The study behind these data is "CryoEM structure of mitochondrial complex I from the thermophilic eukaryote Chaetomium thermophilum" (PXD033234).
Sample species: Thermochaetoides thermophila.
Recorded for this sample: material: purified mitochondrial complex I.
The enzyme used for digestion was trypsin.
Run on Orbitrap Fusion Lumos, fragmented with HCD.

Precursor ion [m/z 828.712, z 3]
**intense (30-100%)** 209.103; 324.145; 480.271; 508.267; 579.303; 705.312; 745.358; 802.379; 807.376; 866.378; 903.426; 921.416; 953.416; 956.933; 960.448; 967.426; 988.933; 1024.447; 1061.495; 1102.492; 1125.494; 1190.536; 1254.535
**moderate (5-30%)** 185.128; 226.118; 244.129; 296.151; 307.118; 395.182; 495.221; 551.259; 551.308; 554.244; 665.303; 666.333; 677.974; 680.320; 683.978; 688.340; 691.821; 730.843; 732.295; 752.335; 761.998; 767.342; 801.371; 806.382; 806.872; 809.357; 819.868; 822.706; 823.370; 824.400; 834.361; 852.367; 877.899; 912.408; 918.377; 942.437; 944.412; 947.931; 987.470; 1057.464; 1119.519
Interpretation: LAWHASGTYDKETGTGGSNGATM[Oxidation]R - 99%
PTMs: oxidation on M23 | Calculated monoisotopic mass: 2483.1136 Da | Bonds covered: 17 of 23 | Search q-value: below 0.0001 | Taxon: Chaetomium thermophilum | Residues the ladder does not order: L1-A2, G7-T8, G20-R24
Peak annotations: 185.128: b2, 209.103: HA internal, 244.129: DK internal, 296.151: WH-CO internal, 324.145: WH internal, 395.182: AWH internal, 480.271: a4, 508.267: b4, 551.259: y5, 551.308: a5, 554.244: y12-H2O++, 579.303: b5, 665.303: y6, 666.333: b6, 680.320: b12++, 688.340: y7-CH4SO, 691.821: y14++, 705.312: y21+++, 730.843: b13++, 745.358: y8-CH4SO, 752.335: y7, 767.342: y22+++, 801.371: b15-NH3++, 802.379: y9-CH4SO, 807.376: parent-CH4SO+++, 809.357: y8, 822.706: parent-H2O+++, 824.400: b8, 866.378: y9, 903.426: y10-CH4SO, 921.416: y19-CH4SO++, 944.412: y19-H2O++, 953.416: y19++, 956.933: y20-CH4SO++, 960.448: y11-CH4SO, 967.426: y10, 987.470: b9, 988.933: y20++, 1024.447: y11, 1057.464: y21++, 1061.495: y12-CH4SO, 1102.492: b10, 1125.494: y12, 1190.536: y13-CH4SO, 1254.535: y13